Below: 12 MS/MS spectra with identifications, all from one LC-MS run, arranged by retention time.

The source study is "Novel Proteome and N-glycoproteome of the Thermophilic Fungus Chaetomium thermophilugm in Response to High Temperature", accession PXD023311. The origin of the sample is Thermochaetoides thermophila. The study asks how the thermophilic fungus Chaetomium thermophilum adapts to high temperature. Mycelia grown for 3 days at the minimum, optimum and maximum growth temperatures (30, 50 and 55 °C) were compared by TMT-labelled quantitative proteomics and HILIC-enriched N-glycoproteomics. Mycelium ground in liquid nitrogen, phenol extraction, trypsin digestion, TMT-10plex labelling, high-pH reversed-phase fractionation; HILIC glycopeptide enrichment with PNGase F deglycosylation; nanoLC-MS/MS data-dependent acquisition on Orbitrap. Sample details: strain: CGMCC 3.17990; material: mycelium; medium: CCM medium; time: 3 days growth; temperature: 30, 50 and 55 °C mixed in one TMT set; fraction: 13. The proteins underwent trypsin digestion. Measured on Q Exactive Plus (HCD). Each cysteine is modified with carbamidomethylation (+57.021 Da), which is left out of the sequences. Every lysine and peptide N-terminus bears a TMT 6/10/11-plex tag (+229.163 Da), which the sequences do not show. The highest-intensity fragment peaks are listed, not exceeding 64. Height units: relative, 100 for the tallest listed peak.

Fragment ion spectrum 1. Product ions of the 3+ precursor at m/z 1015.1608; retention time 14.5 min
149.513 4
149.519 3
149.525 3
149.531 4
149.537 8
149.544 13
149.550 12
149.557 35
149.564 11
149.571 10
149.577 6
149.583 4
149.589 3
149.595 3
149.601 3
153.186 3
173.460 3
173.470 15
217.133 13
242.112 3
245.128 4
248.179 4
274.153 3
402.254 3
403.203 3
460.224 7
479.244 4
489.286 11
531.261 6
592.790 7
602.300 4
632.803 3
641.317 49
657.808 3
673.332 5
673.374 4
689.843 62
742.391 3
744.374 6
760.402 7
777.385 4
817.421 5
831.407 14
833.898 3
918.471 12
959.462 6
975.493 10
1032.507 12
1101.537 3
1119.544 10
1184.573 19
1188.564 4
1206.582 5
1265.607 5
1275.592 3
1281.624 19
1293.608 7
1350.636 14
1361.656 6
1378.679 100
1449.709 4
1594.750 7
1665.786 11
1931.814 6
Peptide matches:
1. TASPSSGTGGSSSGPFAPPPQQSAAAAGGGNR, confident
Mods: only the fixed ones
Chemical formula: C123[13C]4H200N39[15N]O47
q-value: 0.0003
Annotated peaks:
- 403.203: y4+
- 460.224: y5+
- 531.261: y6+
- 602.300: y7+
- 673.332: y8+
- 744.374: y9+
- 831.407: y10+
- 959.462: y11+
- 1184.573: y13+
- 592.790: y13++
- 1281.624: y14+
- 641.317: y14++
- 1378.679: y15+
- 689.843: y15++
- 1449.709: y16+
- 402.254: b2+
- 489.286: b3+
- 673.374: b5+
- 760.402: b6+
- 817.421: b7+
- 918.471: b8+
- 975.493: b9+
- 1032.507: b10+
- 1119.544: b11+
- 1206.582: b12+
- 1293.608: b13+
- 1350.636: b14+
- 1594.750: b16+
- 1665.786: b17+
- 632.803: y14-NH3++
- 1361.656: y15-NH3+
- 742.391: b6-H2O+
- 1101.537: b11-H2O+
- 1188.564: b12-H2O+
- 1275.592: b13-H2O+
- 1265.607: a13+
- 217.133: int PF-CO
- 242.112: int SGP
- 245.128: int PF

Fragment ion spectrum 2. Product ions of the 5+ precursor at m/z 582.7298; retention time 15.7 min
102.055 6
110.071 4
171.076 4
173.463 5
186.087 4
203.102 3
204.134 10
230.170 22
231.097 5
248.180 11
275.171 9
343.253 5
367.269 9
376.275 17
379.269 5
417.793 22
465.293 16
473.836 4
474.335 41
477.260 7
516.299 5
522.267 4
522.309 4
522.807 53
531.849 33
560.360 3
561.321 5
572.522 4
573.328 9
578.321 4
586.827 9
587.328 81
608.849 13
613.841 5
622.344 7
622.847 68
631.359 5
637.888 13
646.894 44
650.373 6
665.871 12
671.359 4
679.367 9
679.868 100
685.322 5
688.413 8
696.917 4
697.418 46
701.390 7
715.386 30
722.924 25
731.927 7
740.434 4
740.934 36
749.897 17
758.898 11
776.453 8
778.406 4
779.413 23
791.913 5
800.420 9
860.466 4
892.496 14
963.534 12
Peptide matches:
1. IGKGDDEANASTETDLTKK, confident
Mods: only the fixed ones
Chemical formula: C113[13C]16H217N27[15N]4O43
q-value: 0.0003
Annotated peaks:
- 376.275: y1+
- 367.269: y2++
- 417.793: y3++
- 474.335: y4++
- 531.849: y5++
- 646.894: y7++
- 697.418: y8++
- 740.934: y9++
- 776.453: y10++
- 343.253: b1+
- 379.269: b3++
- 465.293: b5++
- 522.807: b6++
- 587.328: b7++
- 622.847: b8++
- 679.868: b9++
- 715.386: b10++
- 758.898: b11++
- 637.888: y7-H2O++
- 688.413: y8-H2O++
- 731.927: y9-H2O++
- 578.321: b7-H2O++
- 613.841: b8-H2O++
- 671.359: b9-NH3++
- 749.897: b11-H2O++
- 800.420: b12-H2O++
- 186.087: int AN
- 203.102: int TE-CO
- 231.097: int TE
- 102.055: imm E
- 230.170: cleaved tag

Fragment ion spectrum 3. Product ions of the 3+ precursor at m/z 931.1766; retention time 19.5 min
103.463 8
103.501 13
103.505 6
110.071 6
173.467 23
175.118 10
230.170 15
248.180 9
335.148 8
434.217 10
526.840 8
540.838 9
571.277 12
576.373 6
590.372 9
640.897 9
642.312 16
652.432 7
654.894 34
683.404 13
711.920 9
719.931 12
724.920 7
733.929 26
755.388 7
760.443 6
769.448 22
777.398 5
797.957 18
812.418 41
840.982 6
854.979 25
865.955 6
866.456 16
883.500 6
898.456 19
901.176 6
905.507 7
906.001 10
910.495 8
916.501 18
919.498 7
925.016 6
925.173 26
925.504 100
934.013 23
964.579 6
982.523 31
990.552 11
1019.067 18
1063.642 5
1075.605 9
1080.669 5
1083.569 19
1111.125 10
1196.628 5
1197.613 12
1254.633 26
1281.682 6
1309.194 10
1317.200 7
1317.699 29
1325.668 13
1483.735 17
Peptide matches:
1. GLLRPGGTVVEGTAGNTGIGLAHVCR, confident
Mods: only the fixed ones
Chemical formula: C116[13C]4H204N37[15N]O36S
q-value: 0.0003
Annotated peaks:
- 175.118: y1+
- 335.148: y2+
- 434.217: y3+
- 571.277: y4+
- 642.312: y5+
- 812.418: y7+
- 925.504: y8+
- 982.523: y9+
- 1083.569: y10+
- 1197.613: y11+
- 1254.633: y12+
- 1325.668: y13+
- 1483.735: y15+
- 1196.628: y24++
- 1080.669: b9+
- 540.838: b9++
- 590.372: b10++
- 654.894: b11++
- 683.404: b12++
- 733.929: b13++
- 769.448: b14++
- 797.957: b15++
- 854.979: b16++
- 905.507: b17++
- 934.013: b18++
- 990.552: b19++
- 1019.067: b20++
- 1075.605: b21++
- 1111.125: b22++
- 1309.194: b25++
- 652.432: b4-NH3+
- 964.579: b8-NH3+
- 1063.642: b9-NH3+
- 724.920: b13-H2O++
- 760.443: b14-H2O++
- 925.016: b18-H2O++
- 925.173: p-H2O+++
- 110.071: imm H
- 230.170: cleaved tag
- 906.001: b17++ iso1

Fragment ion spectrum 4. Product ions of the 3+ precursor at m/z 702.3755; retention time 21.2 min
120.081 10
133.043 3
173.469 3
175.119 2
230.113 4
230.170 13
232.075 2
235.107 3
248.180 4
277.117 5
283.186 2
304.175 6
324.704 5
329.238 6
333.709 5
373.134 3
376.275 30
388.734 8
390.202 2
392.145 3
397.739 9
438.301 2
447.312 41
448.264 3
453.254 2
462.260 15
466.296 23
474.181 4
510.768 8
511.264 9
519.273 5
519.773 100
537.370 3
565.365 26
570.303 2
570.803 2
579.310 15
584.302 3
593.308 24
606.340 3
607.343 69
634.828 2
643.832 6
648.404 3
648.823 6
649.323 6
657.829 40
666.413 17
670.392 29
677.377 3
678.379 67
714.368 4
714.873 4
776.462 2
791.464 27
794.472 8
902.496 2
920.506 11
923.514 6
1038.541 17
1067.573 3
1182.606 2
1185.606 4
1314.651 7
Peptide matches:
1. VHVTQEDFELACAK, confident
Mods: only the fixed ones
Chemical formula: C87[13C]8H151N21[15N]2O28S
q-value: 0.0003
Annotated peaks:
- 376.275: y1+
- 447.312: y2+
- 607.343: y3+
- 304.175: y3++
- 678.379: y4+
- 791.464: y5+
- 920.506: y6+
- 1067.573: y7+
- 1182.606: y8+
- 329.238: b1+
- 466.296: b2+
- 565.365: b3+
- 283.186: b3++
- 666.413: b4+
- 333.709: b4++
- 794.472: b5+
- 397.739: b5++
- 923.514: b6+
- 462.260: b6++
- 1038.541: b7+
- 519.773: b7++
- 1185.606: b8+
- 593.308: b8++
- 1314.651: b9+
- 657.829: b9++
- 714.368: b10++
- 902.496: y6-H2O+
- 648.404: b4-H2O+
- 324.704: b4-H2O++
- 776.462: b5-H2O+
- 388.734: b5-H2O++
- 453.254: b6-H2O++
- 510.768: b7-H2O++
- 511.264: b7-NH3++
- 584.302: b8-H2O++
- 648.823: b9-H2O++
- 438.301: a2+
- 537.370: a3+
- 230.113: int TQ
- 232.075: int AC
- 277.117: int FE
- 373.134: int QED
- 390.202: int FEL
- 392.145: int EDF
- 474.181: int TQED
- 120.081: imm F
- 133.043: imm C(cam)
- 230.170: cleaved tag
- 649.323: b9-H2O++ iso1
- 714.873: b10++ iso1

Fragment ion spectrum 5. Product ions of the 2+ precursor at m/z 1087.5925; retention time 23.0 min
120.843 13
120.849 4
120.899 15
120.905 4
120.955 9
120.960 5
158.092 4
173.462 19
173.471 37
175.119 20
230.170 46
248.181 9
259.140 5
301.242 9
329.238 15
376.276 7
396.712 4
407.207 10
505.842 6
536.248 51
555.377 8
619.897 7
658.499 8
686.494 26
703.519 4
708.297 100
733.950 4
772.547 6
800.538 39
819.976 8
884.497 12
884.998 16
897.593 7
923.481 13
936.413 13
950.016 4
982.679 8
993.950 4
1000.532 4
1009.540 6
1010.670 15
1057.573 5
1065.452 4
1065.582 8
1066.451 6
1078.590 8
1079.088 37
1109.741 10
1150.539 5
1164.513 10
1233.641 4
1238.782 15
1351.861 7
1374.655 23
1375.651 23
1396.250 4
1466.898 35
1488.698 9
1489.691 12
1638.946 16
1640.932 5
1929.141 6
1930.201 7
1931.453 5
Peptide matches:
1. VKNPIVELDGDEMTR, confident
Mods: only the fixed ones
Chemical formula: C88[13C]8H162N22[15N]2O30S
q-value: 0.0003
Annotated peaks:
- 175.119: y1+
- 407.207: y3+
- 536.248: y4+
- 708.297: y6+
- 936.413: y8+
- 1065.452: y9+
- 1164.513: y10+
- 1374.655: y12+
- 1488.698: y13+
- 923.481: y14++
- 329.238: b1+
- 686.494: b2+
- 800.538: b3+
- 897.593: b4+
- 1010.670: b5+
- 1109.741: b6+
- 1238.782: b7+
- 619.897: b7++
- 1351.861: b8+
- 1466.898: b9+
- 733.950: b9++
- 1638.946: b11+
- 819.976: b11++
- 884.497: b12++
- 950.016: b13++
- 1000.532: b14++
- 158.092: y1-NH3+
- 259.140: y2-NH3+
- 301.242: a1+
- 658.499: a2+
- 772.547: a3+
- 982.679: a5+
- 1078.590: p-H2O++
- 1079.088: p-NH3++
- 230.170: cleaved tag
- 884.998: b12++ iso1
- 1375.651: y12+ iso1
- 1489.691: y13+ iso1

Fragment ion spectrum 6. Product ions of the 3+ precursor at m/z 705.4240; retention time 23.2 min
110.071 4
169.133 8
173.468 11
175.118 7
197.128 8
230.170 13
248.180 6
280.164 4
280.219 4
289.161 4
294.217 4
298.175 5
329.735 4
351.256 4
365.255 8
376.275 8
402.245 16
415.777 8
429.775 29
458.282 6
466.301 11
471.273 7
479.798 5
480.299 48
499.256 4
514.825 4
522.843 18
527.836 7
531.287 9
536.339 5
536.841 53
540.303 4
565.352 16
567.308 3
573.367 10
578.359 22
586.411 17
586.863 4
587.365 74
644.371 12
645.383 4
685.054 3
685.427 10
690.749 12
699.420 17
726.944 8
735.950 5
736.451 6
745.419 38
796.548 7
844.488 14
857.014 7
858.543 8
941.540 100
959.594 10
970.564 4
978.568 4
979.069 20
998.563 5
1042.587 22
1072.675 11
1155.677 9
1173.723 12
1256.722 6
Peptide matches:
1. KAAETLTPVTLELGGR, confident
Mods: only the fixed ones
Chemical formula: C88[13C]8H166N22[15N]2O28
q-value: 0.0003
Annotated peaks:
- 175.118: y1+
- 289.161: y3+
- 402.245: y4+
- 531.287: y5+
- 644.371: y6+
- 745.419: y7+
- 844.488: y8+
- 941.540: y9+
- 471.273: y9++
- 1042.587: y10+
- 1155.677: y11+
- 1256.722: y12+
- 294.217: b1++
- 329.735: b2++
- 365.255: b3++
- 858.543: b4+
- 429.775: b4++
- 959.594: b5+
- 480.299: b5++
- 1072.675: b6+
- 536.841: b6++
- 1173.723: b7+
- 587.365: b7++
- 685.427: b9++
- 735.950: b10++
- 857.014: b12++
- 527.836: b6-H2O++
- 578.359: b7-H2O++
- 726.944: b10-H2O++
- 699.420: p-H2O+++
- 169.133: int PV-CO
- 197.128: int PV
- 280.164: int TPV-H2O
- 298.175: int TPV
- 540.303: int PVTLE
- 230.170: cleaved tag
- 736.451: b10++ iso1

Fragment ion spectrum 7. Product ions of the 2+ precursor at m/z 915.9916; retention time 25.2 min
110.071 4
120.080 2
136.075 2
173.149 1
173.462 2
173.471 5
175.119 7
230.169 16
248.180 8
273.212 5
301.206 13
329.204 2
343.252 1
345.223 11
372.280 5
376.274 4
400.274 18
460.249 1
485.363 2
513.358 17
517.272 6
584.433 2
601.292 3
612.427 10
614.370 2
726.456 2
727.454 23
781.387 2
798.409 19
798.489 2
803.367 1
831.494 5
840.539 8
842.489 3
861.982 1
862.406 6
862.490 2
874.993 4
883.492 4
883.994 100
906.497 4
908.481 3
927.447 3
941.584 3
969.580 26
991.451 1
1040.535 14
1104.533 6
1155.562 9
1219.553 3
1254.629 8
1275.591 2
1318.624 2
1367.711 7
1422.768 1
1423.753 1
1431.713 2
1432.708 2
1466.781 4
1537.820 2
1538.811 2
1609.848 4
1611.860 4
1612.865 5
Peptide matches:
1. AVLVDLEPGTM(ox)DAVR, confident
Mods: oxidation on M11
Chemical formula: C76[13C]4H136N19[15N]O26S
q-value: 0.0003
Annotated peaks:
- 175.119: y1+
- 345.223: y3+
- 460.249: y4+
- 862.406: y8+
- 991.451: y9+
- 1104.533: y10+
- 1219.553: y11+
- 1318.624: y12+
- 1431.713: y13+
- 301.206: b1+
- 400.274: b2+
- 513.358: b3+
- 612.427: b4+
- 727.454: b5+
- 840.539: b6+
- 969.580: b7+
- 798.409: y8-CH4SO+
- 927.447: y9-CH4SO+
- 1040.535: y10-CH4SO+
- 1155.562: y11-CH4SO+
- 1254.629: y12-CH4SO+
- 1367.711: y13-CH4SO+
- 1466.781: y14-CH4SO+
- 1422.768: b12-CH4SO+
- 273.212: a1+
- 372.280: a2+
- 485.363: a3+
- 584.433: a4+
- 941.584: a7+
- 883.994: p-CH4SO++
- 230.169: cleaved tag
- 1432.708: y13+ iso1

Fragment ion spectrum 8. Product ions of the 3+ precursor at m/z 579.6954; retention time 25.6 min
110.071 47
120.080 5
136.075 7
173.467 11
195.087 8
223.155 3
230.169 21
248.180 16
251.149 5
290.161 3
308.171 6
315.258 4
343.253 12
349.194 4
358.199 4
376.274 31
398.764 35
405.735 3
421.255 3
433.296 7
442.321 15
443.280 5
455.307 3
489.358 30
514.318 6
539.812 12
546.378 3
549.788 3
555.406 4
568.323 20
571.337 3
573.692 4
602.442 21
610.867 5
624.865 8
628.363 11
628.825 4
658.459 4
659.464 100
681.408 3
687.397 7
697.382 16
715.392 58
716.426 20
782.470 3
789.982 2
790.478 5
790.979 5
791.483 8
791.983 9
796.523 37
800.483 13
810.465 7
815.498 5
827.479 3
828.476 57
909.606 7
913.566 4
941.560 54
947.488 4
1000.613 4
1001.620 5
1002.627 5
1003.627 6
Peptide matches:
1. GGVAGGSILHGLLK, confident
Mods: only the fixed ones
Chemical formula: C73[13C]8H139N19[15N]2O20
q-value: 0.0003
Annotated peaks:
- 376.274: y1+
- 489.358: y2+
- 602.442: y3+
- 659.464: y4+
- 796.523: y5+
- 398.764: y5++
- 909.606: y6+
- 455.307: y6++
- 443.280: b3+
- 514.318: b4+
- 571.337: b5+
- 628.363: b6+
- 715.392: b7+
- 828.476: b8+
- 941.560: b9+
- 539.812: b10++
- 568.323: b11++
- 624.865: b12++
- 681.408: b13++
- 697.382: b7-H2O+
- 810.465: b8-H2O+
- 687.397: a7+
- 800.483: a8+
- 913.566: a9+
- 573.692: p-H2O+++
- 195.087: int HG
- 223.155: int LH-CO
- 251.149: int LH
- 308.171: int LHG
- 421.255: int ILHG
- 110.071: imm H
- 230.169: cleaved tag

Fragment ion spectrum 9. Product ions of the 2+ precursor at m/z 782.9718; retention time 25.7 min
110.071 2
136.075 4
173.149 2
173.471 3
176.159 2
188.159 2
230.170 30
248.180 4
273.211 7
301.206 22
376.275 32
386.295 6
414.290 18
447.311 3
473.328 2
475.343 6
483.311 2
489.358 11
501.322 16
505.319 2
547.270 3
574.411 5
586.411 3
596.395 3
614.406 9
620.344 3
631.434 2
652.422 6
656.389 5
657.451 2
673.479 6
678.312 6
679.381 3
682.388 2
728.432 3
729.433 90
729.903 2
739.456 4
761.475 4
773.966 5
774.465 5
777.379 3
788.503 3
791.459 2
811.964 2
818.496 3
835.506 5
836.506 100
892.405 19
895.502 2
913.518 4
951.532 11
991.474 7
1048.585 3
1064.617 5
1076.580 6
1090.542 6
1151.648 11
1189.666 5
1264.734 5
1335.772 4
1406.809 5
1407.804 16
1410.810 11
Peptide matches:
1. AISLDPSYIK, confident
Mods: only the fixed ones
Chemical formula: C67[13C]8H123N13[15N]2O20
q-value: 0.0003
Annotated peaks:
- 376.275: y1+
- 489.358: y2+
- 652.422: y3+
- 739.456: y4+
- 836.506: y5+
- 951.532: y6+
- 1064.617: y7+
- 1151.648: y8+
- 1264.734: y9+
- 301.206: b1+
- 414.290: b2+
- 501.322: b3+
- 614.406: b4+
- 729.433: b5+
- 913.518: b7+
- 1076.580: b8+
- 1189.666: b9+
- 818.496: y5-H2O+
- 483.311: b3-H2O+
- 596.395: b4-H2O+
- 895.502: b7-H2O+
- 273.211: a1+
- 386.295: a2+
- 473.328: a3+
- 586.411: a4+
- 1048.585: a8+
- 773.966: p-H2O++
- 136.075: imm Y
- 230.170: cleaved tag
- 774.465: p-H2O++ iso1

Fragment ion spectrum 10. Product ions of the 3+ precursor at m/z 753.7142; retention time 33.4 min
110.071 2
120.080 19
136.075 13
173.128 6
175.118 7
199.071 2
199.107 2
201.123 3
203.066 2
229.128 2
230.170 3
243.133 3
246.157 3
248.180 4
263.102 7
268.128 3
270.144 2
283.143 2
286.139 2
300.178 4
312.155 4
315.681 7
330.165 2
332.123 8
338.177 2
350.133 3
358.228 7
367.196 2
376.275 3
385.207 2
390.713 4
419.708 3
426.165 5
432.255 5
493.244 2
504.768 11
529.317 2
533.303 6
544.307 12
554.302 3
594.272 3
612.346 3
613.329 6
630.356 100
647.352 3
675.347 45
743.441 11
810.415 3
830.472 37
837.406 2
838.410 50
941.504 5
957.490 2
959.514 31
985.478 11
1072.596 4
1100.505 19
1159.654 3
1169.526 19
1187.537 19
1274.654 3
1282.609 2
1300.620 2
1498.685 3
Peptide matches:
1. QWMYFDSLESLPTSVAR, confident
Mods: only the fixed ones
Chemical formula: C100[13C]4H156N23[15N]O30S
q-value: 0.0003
Annotated peaks:
- 175.118: y1+
- 246.157: y2+
- 432.255: y4+
- 533.303: y5+
- 630.356: y6+
- 315.681: y6++
- 743.441: y7+
- 830.472: y8+
- 959.514: y9+
- 1072.596: y10+
- 1274.654: y12+
- 358.228: b1+
- 544.307: b2+
- 675.347: b3+
- 838.410: b4+
- 985.478: b5+
- 1100.505: b6+
- 1187.537: b7+
- 1300.620: b8+
- 229.128: y2-NH3+
- 612.346: y6-H2O+
- 613.329: y6-NH3+
- 941.504: y9-H2O+
- 1169.526: b7-H2O+
- 1282.609: b8-H2O+
- 1498.685: b10-H2O+
- 647.352: a3+
- 810.415: a4+
- 957.490: a5+
- 173.128: int SL-CO
- 199.107: int PT
- 201.123: int SL
- 203.066: int DS
- 243.133: int LE
- 263.102: int FD
- 268.128: int PTS-H2O
- 286.139: int PTS
- 312.155: int SLE-H2O
- 330.165: int SLE
- 332.123: int FDS-H2O
- 350.133: int FDS
- 385.207: int PTSV
- 426.165: int YFD
- 120.080: imm F
- 136.075: imm Y
- 230.170: cleaved tag

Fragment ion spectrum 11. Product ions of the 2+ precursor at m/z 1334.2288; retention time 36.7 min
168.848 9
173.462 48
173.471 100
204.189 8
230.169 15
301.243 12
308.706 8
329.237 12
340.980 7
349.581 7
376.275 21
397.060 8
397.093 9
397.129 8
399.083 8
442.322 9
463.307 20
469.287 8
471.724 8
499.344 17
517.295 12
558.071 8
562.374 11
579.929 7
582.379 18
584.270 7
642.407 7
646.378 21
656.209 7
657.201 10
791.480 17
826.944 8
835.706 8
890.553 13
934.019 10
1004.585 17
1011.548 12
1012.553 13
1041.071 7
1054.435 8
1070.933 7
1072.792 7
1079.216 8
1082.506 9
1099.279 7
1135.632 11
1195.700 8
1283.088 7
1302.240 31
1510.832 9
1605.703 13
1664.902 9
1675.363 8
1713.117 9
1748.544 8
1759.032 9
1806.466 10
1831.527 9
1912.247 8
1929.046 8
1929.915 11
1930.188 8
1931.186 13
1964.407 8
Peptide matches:
1. VLGM(ox)PPFVADFLMGGVSAAVSK, confident
Mods: oxidation on M4
Chemical formula: C117[13C]8H201N25[15N]2O32S2
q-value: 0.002
Annotated peaks:
- 376.275: y1+
- 463.307: y2+
- 562.374: y3+
- 791.480: y6+
- 890.553: y7+
- 1004.585: y9+
- 1135.632: y10+
- 1011.548: y18++
- 329.237: b1+
- 442.322: b2+
- 499.344: b3+
- 646.378: b4+
- 582.379: b4-CH4SO+
- 301.243: a1+
- 1302.240: p-CH4SO++
- 230.169: cleaved tag

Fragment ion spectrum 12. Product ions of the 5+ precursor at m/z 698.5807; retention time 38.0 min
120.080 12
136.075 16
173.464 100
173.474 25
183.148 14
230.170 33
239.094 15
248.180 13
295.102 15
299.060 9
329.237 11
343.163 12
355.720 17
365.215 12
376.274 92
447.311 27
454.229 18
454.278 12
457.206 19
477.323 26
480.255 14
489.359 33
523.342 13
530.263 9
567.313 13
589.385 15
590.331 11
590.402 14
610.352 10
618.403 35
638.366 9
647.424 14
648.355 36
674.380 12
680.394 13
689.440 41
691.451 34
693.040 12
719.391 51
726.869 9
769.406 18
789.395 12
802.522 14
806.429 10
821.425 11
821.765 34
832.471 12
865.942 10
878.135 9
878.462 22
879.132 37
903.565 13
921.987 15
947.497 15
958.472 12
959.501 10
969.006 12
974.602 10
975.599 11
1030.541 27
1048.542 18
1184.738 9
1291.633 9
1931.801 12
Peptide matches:
1. AFAEALDTIPM(ox)TLAENSGLNPIATLAEIK, probable
Mods: oxidation on M11
Chemical formula: C150[13C]8H260N34[15N]2O49S
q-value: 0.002
Annotated peaks:
- 376.274: y1+
- 489.359: y2+
- 618.403: y3+
- 689.440: y4+
- 802.522: y5+
- 903.565: y6+
- 974.602: y7+
- 1184.738: y9+
- 648.355: b4+
- 719.391: b5+
- 832.471: b6+
- 947.497: b7+
- 1048.542: b8+
- 1030.541: b8-H2O+
- 530.263: int PM(ox)TLA
- 120.080: imm F
- 230.170: cleaved tag
- 975.599: y7+ iso1